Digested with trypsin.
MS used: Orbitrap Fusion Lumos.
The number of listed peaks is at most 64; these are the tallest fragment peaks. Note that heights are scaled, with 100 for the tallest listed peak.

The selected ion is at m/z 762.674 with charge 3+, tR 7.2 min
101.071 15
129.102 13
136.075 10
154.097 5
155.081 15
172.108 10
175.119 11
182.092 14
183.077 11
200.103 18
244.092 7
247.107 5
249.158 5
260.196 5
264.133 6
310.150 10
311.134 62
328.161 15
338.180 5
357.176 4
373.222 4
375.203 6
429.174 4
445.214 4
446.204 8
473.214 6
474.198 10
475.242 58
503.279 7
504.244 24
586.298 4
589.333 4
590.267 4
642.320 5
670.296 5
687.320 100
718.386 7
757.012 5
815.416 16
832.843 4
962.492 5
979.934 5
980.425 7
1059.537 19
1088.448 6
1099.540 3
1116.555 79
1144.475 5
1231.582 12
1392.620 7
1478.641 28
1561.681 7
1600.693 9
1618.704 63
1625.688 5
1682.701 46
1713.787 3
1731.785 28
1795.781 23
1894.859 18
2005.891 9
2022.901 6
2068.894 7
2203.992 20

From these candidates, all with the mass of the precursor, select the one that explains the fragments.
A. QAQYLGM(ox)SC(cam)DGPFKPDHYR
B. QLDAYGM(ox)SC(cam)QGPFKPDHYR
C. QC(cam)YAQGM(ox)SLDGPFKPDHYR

Choice A (QAQYLGM(ox)SC(cam)DGPFKPDHYR). Matched b and y ions per candidate: 17 for A, 10 for B and 10 for C.

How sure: 99%
Annotation: 101.071: a1 | 136.075: Imm-Y | 155.081: GP internal | 172.108: a2 | 175.119: y1 | 182.092: b2-18 | 183.077: b2-17 | 200.103: b2 | 310.150: b3-18 | 311.134: b3-17 | 328.161: b3 | 338.180: y2 | 373.222: PFK internal | 473.214: b4-18 | 474.198: b4-17 | 475.242: y3 | 586.298: b5-18 | 590.267: y4 | 670.296: y5-17 | 687.320: y5 | 815.416: y6 | 832.843: y14-18(2+) | 962.492: y7 | 979.934: y16(2+) | 1059.537: y8 | 1099.540: y9-17 | 1116.555: y9 | 1231.582: y10 | 1478.641: y12 | 1561.681: y13-64 | 1618.704: y14-64 | 1625.688: y13 | 1682.701: y14 | 1731.785: y15-64 | 1795.781: y15 | 1894.859: y16-64 | 2022.901: y17-64 | 2068.894: y17-18